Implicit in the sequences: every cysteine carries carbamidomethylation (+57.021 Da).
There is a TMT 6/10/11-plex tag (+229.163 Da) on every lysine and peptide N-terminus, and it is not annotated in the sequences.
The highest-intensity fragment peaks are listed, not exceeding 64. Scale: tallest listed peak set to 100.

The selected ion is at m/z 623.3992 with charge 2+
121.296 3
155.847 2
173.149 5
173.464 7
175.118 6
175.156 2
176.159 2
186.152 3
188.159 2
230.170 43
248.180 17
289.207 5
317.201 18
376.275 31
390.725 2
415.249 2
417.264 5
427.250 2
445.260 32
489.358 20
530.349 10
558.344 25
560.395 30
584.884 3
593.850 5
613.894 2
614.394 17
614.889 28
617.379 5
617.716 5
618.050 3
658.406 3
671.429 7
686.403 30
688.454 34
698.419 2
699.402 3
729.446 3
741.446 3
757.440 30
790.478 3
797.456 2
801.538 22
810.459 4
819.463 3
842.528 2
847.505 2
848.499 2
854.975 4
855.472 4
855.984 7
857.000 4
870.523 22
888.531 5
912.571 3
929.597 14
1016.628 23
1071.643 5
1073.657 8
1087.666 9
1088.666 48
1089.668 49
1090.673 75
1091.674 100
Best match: SQIQALK, 0.99
Modifications: only the fixed ones | Precursor mass error: -1.6 ppm | Protein's organism: Chaetomium thermophilum | Observed mass: 1244.784 Da
Assignments: 230.170 is whole tag, 688.454 is y4, 445.260 is b2, 376.275 is y1, 686.403 is b4, 757.440 is b5, 560.395 is y3, 614.889 is p-NH3^2+, 558.344 is b3, 870.523 is b6, 801.538 is y5, 489.358 is y2, 317.201 is b1, 614.394 is p-H2O^2+, 929.597 is y6, 530.349 is a3, 671.429 is y4-NH3, 417.264 is a2, 289.207 is a1, 658.406 is a4, 912.571 is y6-NH3, 729.446 is a5, 842.528 is a6, 427.250 is b2-H2O

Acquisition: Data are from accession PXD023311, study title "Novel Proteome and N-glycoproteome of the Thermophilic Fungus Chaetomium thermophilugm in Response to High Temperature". The origin of the sample is Thermochaetoides thermophila. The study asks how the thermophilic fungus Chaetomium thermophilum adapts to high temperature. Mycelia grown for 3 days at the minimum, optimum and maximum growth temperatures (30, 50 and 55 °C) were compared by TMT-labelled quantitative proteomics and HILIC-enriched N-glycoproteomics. Conditions of this sample: strain: CGMCC 3.17990; material: mycelium; medium: CCM medium; time: 3 days growth; temperature: 30, 50 and 55 °C mixed in one TMT set; fraction: 18. The peptides result from digestion with trypsin. The fragmentation method was HCD, and the measurements were made on Q Exactive Plus.